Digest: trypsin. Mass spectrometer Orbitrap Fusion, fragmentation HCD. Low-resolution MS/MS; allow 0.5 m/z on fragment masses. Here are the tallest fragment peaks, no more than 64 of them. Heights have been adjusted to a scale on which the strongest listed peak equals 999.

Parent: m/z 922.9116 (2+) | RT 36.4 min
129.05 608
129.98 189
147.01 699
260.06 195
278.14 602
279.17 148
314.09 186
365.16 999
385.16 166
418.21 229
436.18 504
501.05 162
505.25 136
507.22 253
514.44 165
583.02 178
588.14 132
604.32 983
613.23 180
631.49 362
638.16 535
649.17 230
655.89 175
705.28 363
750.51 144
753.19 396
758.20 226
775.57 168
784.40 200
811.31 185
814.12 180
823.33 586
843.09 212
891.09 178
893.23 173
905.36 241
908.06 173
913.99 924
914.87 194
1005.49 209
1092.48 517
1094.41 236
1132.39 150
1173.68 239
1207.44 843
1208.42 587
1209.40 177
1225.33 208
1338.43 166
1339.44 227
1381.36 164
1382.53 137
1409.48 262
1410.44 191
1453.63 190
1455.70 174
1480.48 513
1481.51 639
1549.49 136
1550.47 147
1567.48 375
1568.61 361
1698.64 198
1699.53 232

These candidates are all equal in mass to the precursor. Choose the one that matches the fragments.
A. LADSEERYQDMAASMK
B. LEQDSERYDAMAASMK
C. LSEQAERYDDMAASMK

Choose C, LSEQAERYDDMAASMK. b and y ions matched in the spectrum: 17 for A, 15 for B and 20 for C.

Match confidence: very strong
Fragment annotation: y1-H2O = 129.05 | y1 = 147.01 | y2-H2O = 260.06 | y2 = 278.14 | y3 = 365.16 | y4-H2O = 418.21 | y4 = 436.18 | a5 = 501.05 | y5 = 507.22 | b10(2+) = 604.32 | y6 = 638.16 | b12(2+) = 705.28 | y7 = 753.19 | y13(2+) = 758.20 | b14(2+) = 784.40 | b7 or y14-H2O(2+) = 814.12 | y14(2+) = 823.33 | prec-H2O(2+) = 913.99 | b9 = 1092.48 | b10 = 1207.44 | b10 13C = 1208.42 | b11 = 1338.43 | b12 = 1409.48 | b12 13C = 1410.44 | b13 = 1480.48 | b14-H2O = 1549.49 | b14-NH3 = 1550.47 | b14 = 1567.48 | b14 13C = 1568.61 | b15 = 1698.64 | b15 13C = 1699.53